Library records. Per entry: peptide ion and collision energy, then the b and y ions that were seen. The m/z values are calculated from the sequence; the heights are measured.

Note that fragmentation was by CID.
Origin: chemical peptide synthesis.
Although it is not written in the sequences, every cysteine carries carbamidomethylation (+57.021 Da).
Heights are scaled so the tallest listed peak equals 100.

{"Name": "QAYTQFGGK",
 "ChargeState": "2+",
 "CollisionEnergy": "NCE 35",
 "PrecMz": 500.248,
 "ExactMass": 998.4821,
 "productMz": [204.1343,204.6157,261.1557,268.6450,436.2191,536.2827,592.2725,637.3304,739.3409,796.3624,800.3937,853.3839,871.4308],
 "intensity": [9,9,48,1,1,92,2,100,3,1,65,4,4],
 "label": ["y2+","y4++","y3+","y5++","y8++","y5+","b5+","y6+","b6+","b7+","y7+","b8+","y8+"]}

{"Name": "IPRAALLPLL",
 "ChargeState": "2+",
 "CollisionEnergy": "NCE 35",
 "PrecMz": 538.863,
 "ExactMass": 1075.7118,
 "productMz": [211.1441,245.1860,255.1634,342.2387,367.2452,368.2474,416.7738,438.2823,455.3228,473.3158,482.3211,509.3195,568.4069,622.4035,639.4440,710.4811,735.4875,832.5403,866.5822,945.6244,963.6349],
 "intensity": [12,4,1,72,1,1,33,1,10,46,4,2,1,12,1,1,100,4,1,4,1],
 "label": ["b2+","y2+","b5++","y3+","b3+","b7++","b8++","b4+","y4+","b9++","y9++","b5+","y5+","b6+","y6+","y7+","b7+","b8+","y8+","b9+","y9+"]}

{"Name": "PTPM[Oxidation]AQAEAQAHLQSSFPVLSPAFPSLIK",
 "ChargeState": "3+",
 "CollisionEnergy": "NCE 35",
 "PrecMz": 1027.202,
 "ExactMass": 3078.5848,
 "productMz": [296.1605,373.2809,388.2393,436.7657,443.1959,460.3130,480.2816,514.2330,557.3657,586.3579,625.2852,634.8843,642.2916,704.4341,713.3287,745.8564,775.4713,789.3725,795.4505,832.8885,842.3713,859.4798,872.5240,906.4227,913.4084,916.0219,959.5560,984.5513,1004.4833,1041.4669,1061.0253,1072.6401,1084.0991,1112.5040,1153.0677,1171.7085,1188.5863,1219.6576,1249.5630,1268.7612,1354.1628,1362.6471,1392.7231,1410.7050,1415.8297,1441.2495,1467.2469,1490.7057,1491.7733,1502.8617,1577.7377,1589.8938,1664.7697,1717.9524,1811.8381,1831.0364,1908.8909,1968.0953],
 "intensity": [1,1,1,1,2,1,1,1,17,1,4,13,4,4,3,13,4,1,1,4,7,2,36,29,6,2,33,12,13,3,15,17,5,5,3,7,5,2,3,100,2,2,3,5,9,2,3,2,3,5,2,7,1,2,4,1,1,1],
 "label": ["b3+","y3+","y7++","y8++","b4+","y4+","y9++","b5+","y5+","y11++","b12++","y12++","b6+","y6+","b7+","b14++","y7+","b15++","y15++","b16++","b8+","y16++","y8+","b17++","b9+","y17++","y9+","y18++","b19++","b10+","b20++","y10+","y20++","b11+","b22++","y11+","b23++","y23++","b12+","y12+","b26++","b13+","y26++","b27++","y13+","y27++","b28++","b14+","y28++","y14+","b15+","y15+","b16+","y16+","b17+","y17+","b18+","y18+"]}

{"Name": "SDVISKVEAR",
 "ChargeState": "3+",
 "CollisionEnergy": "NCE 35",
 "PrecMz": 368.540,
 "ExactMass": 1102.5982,
 "productMz": [175.1190,188.1030,203.0663,237.6372,246.1561,302.1347,315.6765,345.2007,375.1987,401.7427,415.2187,429.7320,451.2769,465.2505,474.2671,502.2508,508.7904,602.3621,630.3457,689.3940,729.4141],
 "intensity": [14,1,32,2,5,27,4,45,4,69,7,2,100,2,6,3,11,1,1,1,1],
 "label": ["y1+","y3++","b2+","y4++","y2+","b3+","b6++","y6++","y3+","y7++","b4+","b8++","y8++","b9++","y4+","b5+","y9++","y5+","b6+","y6+","b7+"]}

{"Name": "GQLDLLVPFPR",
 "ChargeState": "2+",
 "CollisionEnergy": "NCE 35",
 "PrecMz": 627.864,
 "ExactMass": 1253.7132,
 "productMz": [186.0873,272.1717,299.1714,414.1983,419.2401,421.2683,516.2929,527.2824,535.3239,599.3531,615.3613,640.3665,728.4454,739.4349,836.4876,841.5294,956.5564,983.5560,1069.6405,1080.6088],
 "intensity": [1,5,3,3,3,1,100,12,2,1,40,19,18,69,2,4,7,6,6,1],
 "label": ["b2+","y2+","b3+","b4+","y3+","y7++","y4+","b5+","y9++","y10++","y5+","b6+","y6+","b7+","b8+","y7+","y8+","b9+","y9+","b10+"]}

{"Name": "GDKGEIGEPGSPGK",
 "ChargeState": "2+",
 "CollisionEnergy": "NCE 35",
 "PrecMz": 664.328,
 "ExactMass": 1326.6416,
 "productMz": [204.1343,301.1506,301.1870,329.1638,336.1716,358.1721,388.2191,393.6851,442.2114,445.2405,487.2147,514.2382,514.2563,542.2933,562.7646,591.2753,600.2988,635.8173,657.3203,671.3359,728.3574,786.3629,841.4414,883.4156,940.4371,970.4840,1027.4691,1027.5055,1124.5219,1155.6005,1181.5433,1270.6273],
 "intensity": [1,32,32,1,1,4,4,1,1,2,18,1,1,100,1,1,39,2,3,2,62,58,37,2,3,8,68,68,1,1,2,1],
 "label": ["y2+","b3+","y3+","b7++","y7++","b4+","y4+","b8++","b9++","y5+","b5+","b11++","y11++","y6+","b12++","b13++","b6+","y13++","b7+","y7+","y8+","b8+","y9+","b9+","b10+","y10+","b11+","y11+","b12+","y12+","b13+","y13+"]}

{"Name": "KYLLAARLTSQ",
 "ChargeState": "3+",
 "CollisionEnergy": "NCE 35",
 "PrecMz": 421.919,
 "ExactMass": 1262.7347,
 "productMz": [147.0764,203.1284,234.1084,292.1656,295.1891,335.1561,338.1928,373.7114,405.2496,408.7581,430.2534,448.2402,465.3002,515.8240,518.3337,559.3400,568.3271,589.3708,604.3413,660.4079,675.3784,746.4155,816.5090,859.4996,1030.6407],
 "intensity": [13,1,24,1,2,4,2,5,9,11,1,2,12,84,6,100,5,4,3,1,3,1,1,1,1],
 "label": ["y1+","b3++","y2+","b2+","b5++","y3+","y6++","y7++","b3+","b7++","y8++","y4+","b8++","b9++","b4+","b10++","y10++","b5+","y5+","b6+","y6+","y7+","b7+","y8+","b9+"]}

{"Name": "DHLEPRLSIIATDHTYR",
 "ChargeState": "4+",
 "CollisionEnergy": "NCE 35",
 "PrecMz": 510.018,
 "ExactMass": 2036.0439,
 "productMz": [175.1190,192.7678,220.1186,231.1101,250.1294,253.0931,264.7927,288.4717,288.6481,296.6399,316.8348,326.1664,338.1823,346.1616,363.8611,366.1772,374.6905,392.2242,392.8718,396.6854,415.9032,431.2325,432.2039,439.2299,474.7485,482.6002,488.7460,495.2198,514.9511,531.2905,533.6144,557.9653,567.2969,576.2889,587.8326,588.8040,592.2725,595.6600,623.3511,645.3461,673.8750,691.3158,723.3966,731.3884,748.3737,771.9230,792.3635,799.9179,836.4443,850.4418,861.4577,863.4006,931.9734,948.4897,961.5157,976.4847,1061.5739,1089.5687,1174.6578,1245.6949],
 "intensity": [2,1,1,1,1,27,1,20,20,1,1,1,7,3,1,12,1,1,1,6,1,1,6,19,3,1,6,60,58,4,5,24,16,14,4,4,1,100,4,3,4,9,2,10,1,2,8,1,1,1,1,6,1,1,1,1,1,1,1,1],
 "label": ["y1+","y4+++","y3++","y5+++","b6+++","b2+","y6+++","y7+++","y4++","b5++","b8+++","y8+++","y2+","y5++","y9+++","b3+","b6++","b10+++","y10+++","y6++","b11+++","b7++","y7++","y3+","b8++","y12+++","y8++","b4+","y13+++","b9++","b14+++","y14+++","b15+++","y4+","b10++","y10++","b5+","y15+++","b11++","y11++","b12++","y5+","y12++","b13++","b6+","y13++","y6+","b14++","y14++","b15++","b7+","y7+","b16++","b8+","y16++","y8+","b9+","y9+","b10+","b11+"]}

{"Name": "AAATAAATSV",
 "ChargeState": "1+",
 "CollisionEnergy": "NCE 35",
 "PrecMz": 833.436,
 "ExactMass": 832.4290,
 "productMz": [306.1660,315.1663,377.2031,386.2034,448.2402,457.2405,519.2773,528.2776,620.3250,629.3253,691.3621,716.3574,762.3992],
 "intensity": [2,6,1,22,17,43,6,70,23,82,100,94,10],
 "label": ["y3+","b4+","y4+","b5+","y5+","b6+","y6+","b7+","y7+","b8+","y8+","b9+","y9+"]}

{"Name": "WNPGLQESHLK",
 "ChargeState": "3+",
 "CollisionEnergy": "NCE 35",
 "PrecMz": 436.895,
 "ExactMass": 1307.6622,
 "productMz": [147.1128,199.1315,242.6475,260.1969,301.1295,307.1689,371.1981,397.2558,398.1823,427.7402,455.2037,456.2509,484.2878,504.7773,525.2436,561.7988,568.2878,581.7856,613.3304,696.3464,741.3890,825.3890,854.4730,911.4945,912.4210],
 "intensity": [1,1,1,1,8,1,3,1,1,3,1,2,2,100,1,15,1,5,5,1,2,1,1,1,1],
 "label": ["y1+","y3++","y4++","y2+","b2+","y5++","y6++","y3+","b3+","y7++","b4+","y8++","y4+","y9++","b9++","y10++","b5+","b10++","y5+","b6+","y6+","b7+","y7+","y8+","b8+"]}

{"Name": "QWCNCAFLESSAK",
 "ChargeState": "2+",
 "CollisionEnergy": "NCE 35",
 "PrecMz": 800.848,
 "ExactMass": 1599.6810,
 "productMz": [305.1819,315.1452,392.2140,475.1758,521.2566,563.7635,589.2188,634.3406,643.7788,736.8185,749.2494,781.4091,820.2865,852.4462,967.3549,1012.4768,1080.4390,1126.5198,1209.4816,1286.5504,1296.5135,1383.5457,1454.5828,1472.6296],
 "intensity": [8,8,55,6,64,2,10,100,46,13,3,75,2,64,4,33,5,55,5,39,3,1,2,1],
 "label": ["y3+","b2+","y4+","b3+","y5+","y10++","b4+","y6+","y11++","y12++","b5+","y7+","b6+","y8+","b7+","y9+","b8+","y10+","b9+","y11+","b10+","b11+","b12+","y12+"]}

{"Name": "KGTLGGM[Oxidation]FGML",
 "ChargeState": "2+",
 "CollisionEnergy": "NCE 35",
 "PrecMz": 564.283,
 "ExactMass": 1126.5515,
 "productMz": [186.1237,229.1421,263.1424,287.1714,320.1638,331.1705,400.2554,404.7047,433.2155,467.2323,498.7357,514.2984,614.2676,661.3338,671.2891,728.3106,808.4022,841.3947,865.4236,942.4423,996.4641,999.4638],
 "intensity": [1,1,5,1,2,1,3,1,23,12,100,2,1,8,1,4,8,1,26,1,31,2],
 "label": ["b2+","b5++","y2+","b3+","y3+","b7++","b4+","b8++","b9++","y4+","b10++","b6+","y5+","b7+","y6+","y7+","b8+","y8+","b9+","y9+","b10+","y10+"]}